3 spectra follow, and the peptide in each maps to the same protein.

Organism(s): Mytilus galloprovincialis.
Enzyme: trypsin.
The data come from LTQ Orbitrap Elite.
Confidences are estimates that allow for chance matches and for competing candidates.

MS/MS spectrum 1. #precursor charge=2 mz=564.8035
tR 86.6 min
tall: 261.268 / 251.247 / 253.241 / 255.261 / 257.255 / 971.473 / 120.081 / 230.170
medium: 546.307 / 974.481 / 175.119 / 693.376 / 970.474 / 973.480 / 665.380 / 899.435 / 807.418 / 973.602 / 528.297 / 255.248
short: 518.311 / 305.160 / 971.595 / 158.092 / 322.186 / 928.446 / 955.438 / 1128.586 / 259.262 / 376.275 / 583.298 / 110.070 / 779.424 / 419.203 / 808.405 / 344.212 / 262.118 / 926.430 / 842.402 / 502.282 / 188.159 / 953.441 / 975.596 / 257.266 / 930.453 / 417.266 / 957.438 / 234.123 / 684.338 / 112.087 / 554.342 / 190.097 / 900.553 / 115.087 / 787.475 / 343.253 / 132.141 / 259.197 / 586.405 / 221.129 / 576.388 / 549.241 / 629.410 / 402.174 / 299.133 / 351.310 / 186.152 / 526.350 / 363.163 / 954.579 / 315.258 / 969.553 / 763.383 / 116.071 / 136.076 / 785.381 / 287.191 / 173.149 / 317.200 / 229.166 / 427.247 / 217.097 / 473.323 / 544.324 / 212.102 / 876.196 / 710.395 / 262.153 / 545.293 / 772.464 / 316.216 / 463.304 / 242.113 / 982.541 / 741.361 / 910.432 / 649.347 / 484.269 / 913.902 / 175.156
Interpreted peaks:
112.087	imm R-NH3
120.081	imm F
158.092	y1-NH3
175.119	y1
230.170	whole tag
259.197	a1
287.191	b1
305.160	y2-NH3
316.216	a2
322.186	y2
344.212	b2
417.266	a3
419.203	y3-NH3
427.247	b3-H2O
518.311	a4
528.297	b4-H2O
546.307	b4
583.298	y4
665.380	a5
684.338	y5
693.376	b5
779.424	a6
807.418	b6
Possible sequences:
- (+229.16)-GGTTFNFR | 99%

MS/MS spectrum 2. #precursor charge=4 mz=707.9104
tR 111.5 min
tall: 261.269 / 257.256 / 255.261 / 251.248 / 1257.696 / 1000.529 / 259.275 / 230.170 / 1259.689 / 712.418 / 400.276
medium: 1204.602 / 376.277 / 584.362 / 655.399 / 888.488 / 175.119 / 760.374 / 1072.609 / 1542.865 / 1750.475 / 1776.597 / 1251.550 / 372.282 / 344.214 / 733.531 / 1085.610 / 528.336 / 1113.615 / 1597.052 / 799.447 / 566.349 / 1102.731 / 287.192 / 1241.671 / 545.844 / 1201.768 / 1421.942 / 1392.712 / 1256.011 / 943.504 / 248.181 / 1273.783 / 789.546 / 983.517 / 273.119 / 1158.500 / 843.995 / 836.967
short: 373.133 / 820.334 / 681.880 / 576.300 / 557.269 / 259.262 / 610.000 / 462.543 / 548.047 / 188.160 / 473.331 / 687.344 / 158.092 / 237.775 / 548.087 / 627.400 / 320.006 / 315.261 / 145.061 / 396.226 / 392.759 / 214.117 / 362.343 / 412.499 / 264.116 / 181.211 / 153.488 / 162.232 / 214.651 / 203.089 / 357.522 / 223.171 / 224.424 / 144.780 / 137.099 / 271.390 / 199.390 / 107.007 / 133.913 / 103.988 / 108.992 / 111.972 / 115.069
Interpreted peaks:
230.170	whole tag
273.119	internal NSA
287.192	b1
372.282	a2
376.277	y1
400.276	b2
566.349	b4-H2O
584.362	b4
627.400	a5
655.399	b5
712.418	b6
733.531	y2
799.447	b7
943.504	b9
1000.529	b10
1085.610	a11
1102.731	y5
1113.615	b11
1241.671	b12
Possible sequences:
- (+229.16)-GIPSAGSSGGLQNNSAVQQLK(+229.16)K(+229.16) | 99%

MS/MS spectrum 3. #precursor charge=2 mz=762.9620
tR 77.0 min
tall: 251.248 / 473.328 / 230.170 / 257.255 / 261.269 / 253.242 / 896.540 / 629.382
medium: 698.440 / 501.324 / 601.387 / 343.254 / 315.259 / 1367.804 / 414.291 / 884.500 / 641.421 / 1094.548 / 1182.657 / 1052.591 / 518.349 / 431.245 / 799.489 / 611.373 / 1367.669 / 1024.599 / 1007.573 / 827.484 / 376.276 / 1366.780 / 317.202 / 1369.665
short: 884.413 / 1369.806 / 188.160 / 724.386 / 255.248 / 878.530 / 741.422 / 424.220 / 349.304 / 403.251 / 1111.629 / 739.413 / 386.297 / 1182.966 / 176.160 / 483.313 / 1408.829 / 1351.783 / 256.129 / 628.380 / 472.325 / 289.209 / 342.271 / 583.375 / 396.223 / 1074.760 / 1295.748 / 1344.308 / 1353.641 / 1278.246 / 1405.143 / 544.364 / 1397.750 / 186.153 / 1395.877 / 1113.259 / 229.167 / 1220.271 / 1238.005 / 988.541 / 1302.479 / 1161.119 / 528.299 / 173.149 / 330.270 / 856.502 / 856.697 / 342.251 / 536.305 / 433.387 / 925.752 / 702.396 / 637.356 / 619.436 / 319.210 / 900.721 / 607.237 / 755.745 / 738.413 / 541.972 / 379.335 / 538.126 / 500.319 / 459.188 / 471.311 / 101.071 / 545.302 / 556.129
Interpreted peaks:
101.071	imm Q
230.170	whole tag
256.129	internal PTG
315.259	a1
343.254	b1
376.276	y1
386.297	a2
414.291	b2
424.220	internal PTGPA
473.328	y2
483.313	b3-H2O
501.324	b3
544.364	y3
601.387	a4
611.373	b4-H2O
629.382	b4
641.421	y4
698.440	y5
799.489	y6
827.484	b6
878.530	y7-H2O
884.500	b7
896.540	y7
1007.573	y8-NH3
1024.599	y8
1052.591	b9
1111.629	y9
1182.657	y10
Possible sequences:
- (+229.16)-IASQPTGPAPK(+229.16) | 99%

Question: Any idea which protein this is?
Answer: Programmed cell death 6-interacting protein (MGAL_10B068196, A0A8B6D9E3).

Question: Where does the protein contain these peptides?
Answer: GGTTFNFR (292-299), GIPSAGSSGGLQNNSAVQQLKK (536-557), IASQPTGPAPK (716-726).

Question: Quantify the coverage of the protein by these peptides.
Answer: Of 883 residues, they cover 41 (5%).